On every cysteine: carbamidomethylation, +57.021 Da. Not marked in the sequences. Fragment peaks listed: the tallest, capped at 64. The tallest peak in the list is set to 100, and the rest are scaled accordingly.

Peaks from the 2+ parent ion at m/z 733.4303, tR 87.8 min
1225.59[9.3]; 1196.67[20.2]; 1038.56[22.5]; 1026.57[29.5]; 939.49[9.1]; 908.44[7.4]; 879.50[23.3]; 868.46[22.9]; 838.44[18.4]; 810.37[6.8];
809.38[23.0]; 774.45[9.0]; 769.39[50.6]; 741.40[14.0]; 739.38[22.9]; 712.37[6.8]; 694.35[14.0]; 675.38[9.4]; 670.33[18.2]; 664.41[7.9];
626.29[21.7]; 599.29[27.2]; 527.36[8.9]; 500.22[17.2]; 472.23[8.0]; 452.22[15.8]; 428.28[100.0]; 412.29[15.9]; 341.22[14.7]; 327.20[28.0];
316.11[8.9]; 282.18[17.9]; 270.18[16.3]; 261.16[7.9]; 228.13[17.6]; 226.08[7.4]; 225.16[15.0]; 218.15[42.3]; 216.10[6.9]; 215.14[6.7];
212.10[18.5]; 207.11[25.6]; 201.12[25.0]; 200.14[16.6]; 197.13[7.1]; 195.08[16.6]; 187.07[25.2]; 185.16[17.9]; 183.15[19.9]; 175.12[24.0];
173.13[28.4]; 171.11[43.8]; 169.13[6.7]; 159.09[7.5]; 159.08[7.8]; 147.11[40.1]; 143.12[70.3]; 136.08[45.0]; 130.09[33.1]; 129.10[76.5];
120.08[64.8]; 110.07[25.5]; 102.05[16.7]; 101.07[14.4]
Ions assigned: 147.11 = y1 | 218.15 = y2 | 428.28 = y4 | 527.36 = y5 | 664.41 = y6 | 879.50 = y8 | 1026.57 = y9 | 1196.67 = y11 | 171.11 = b2 | 270.18 = b3 | 327.20 = b4 | 1038.56 = b10 | 129.10 = y1-H2O | 130.09 = y1-NH3 | 200.14 = y2-H2O | 201.12 = y2-NH3 | 143.12 = a2 | 169.13 = VP-CO internal | 197.13 = VP internal | 216.10 = SQ internal | 261.16 = LF internal | 282.18 = PIA internal | 452.22 = SQHV internal | 500.22 = FSQH internal | 101.07 = imm Q | 110.07 = imm H | 120.08 = imm F
Possible identities:
1) GIVGLFSQHVPIAK (very strong, 99%)
Modified residues: none
Elemental formula: C69H112N18O17
Calculated monoisotopic mass: 1464.8453 Da
Error: +0.5 ppm
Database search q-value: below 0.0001
Residues the ladder does not order: G1-I2, S7-Q8, P11-I12

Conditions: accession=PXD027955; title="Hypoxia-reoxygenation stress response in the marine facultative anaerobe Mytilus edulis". This sample is of Mytilus edulis origin. Sample conditions: material: digestive gland mitochondria; extract: phosphoprotein enrichment; treatment: normoxic control. Peptides were generated by digestion with trypsin. What were the spectra measured on? Q Exactive.